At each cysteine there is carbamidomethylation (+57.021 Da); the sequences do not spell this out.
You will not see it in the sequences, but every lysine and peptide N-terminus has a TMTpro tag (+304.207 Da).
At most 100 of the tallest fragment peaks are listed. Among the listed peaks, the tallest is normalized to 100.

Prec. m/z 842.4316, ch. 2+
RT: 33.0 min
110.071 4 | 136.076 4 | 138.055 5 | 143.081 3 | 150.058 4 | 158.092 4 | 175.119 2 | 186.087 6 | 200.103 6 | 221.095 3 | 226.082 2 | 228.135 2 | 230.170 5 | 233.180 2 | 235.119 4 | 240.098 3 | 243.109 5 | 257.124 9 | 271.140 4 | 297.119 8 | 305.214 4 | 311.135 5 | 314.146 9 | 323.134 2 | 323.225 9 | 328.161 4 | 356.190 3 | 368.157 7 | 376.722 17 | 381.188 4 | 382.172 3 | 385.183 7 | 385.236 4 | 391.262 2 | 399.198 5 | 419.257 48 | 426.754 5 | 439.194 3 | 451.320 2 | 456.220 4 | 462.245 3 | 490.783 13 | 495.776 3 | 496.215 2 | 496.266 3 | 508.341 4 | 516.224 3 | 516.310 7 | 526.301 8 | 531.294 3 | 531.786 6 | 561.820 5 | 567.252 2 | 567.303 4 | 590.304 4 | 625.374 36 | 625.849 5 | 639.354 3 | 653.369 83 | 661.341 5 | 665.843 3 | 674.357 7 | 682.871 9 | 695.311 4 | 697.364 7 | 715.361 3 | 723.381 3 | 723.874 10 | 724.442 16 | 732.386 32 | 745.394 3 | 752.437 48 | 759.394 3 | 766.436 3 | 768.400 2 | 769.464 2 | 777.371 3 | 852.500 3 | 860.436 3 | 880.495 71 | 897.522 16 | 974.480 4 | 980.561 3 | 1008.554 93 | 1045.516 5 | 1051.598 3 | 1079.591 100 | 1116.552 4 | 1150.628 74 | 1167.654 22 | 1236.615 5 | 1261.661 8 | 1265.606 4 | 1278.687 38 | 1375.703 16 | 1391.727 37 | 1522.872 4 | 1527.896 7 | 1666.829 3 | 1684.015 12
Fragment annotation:
150.058: y1 +M
221.095: y2 +A
1265.606: y12
419.257: b1 +N
516.310: b2 +P
653.369: b3 +H
752.437: b4 +V
880.495: b5 +Q
1008.554: b6 +Q
1079.591: b7 +A
1150.628: b8 +A
1278.687: b9 +Q
732.386: b11²⁺ +NA
495.776: b6-H2O²⁺
496.266: b6-NH3²⁺
531.294: b7-H2O²⁺
531.786: b7-NH3²⁺
567.303: b8-NH3²⁺
1261.661: b9-NH3
1375.703: b10-NH3
723.381: b11-H2O²⁺
723.874: b11-NH3²⁺
759.394: b12-NH3²⁺
391.262: a1
625.374: a3
724.442: a4
852.500: a5
980.561: a6
1051.598: a7
143.081: internal AA
158.092: internal NA-CO
186.087: internal NA
200.103: internal QA
228.135: internal VQ
235.119: internal PH
243.109: internal QN
257.124: internal QQ
271.140: internal QAA
314.146: internal AQN
328.161: internal QQA
356.190: internal VQQ
385.183: internal AAQN
399.198: internal QQAA
462.245: internal PHVQ
590.304: internal PHVQQ
661.341: internal PHVQQA
110.071: immonium H
305.214: tag ion
Leading candidate: NPHVQQAAQNAAM (0.99)
Chemical formula: C64[13C]7H115N21[15N]2O22S
Calculated monoisotopic mass: 1682.8483 Da
Cleavages seen: 11 of 12
Source protein: Secretory carrier-associated membrane protein 5 (Scamp5, Q9JKE3)
Protein's organism: Rattus norvegicus
Order not shown by the fragments: N10-A11

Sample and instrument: The material is from Rattus norvegicus. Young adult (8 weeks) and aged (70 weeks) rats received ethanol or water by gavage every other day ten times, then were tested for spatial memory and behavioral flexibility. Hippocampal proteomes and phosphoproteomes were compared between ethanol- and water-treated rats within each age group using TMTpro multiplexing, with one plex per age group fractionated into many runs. Protease for the digest: trypsin. Spectra from Q Exactive HF.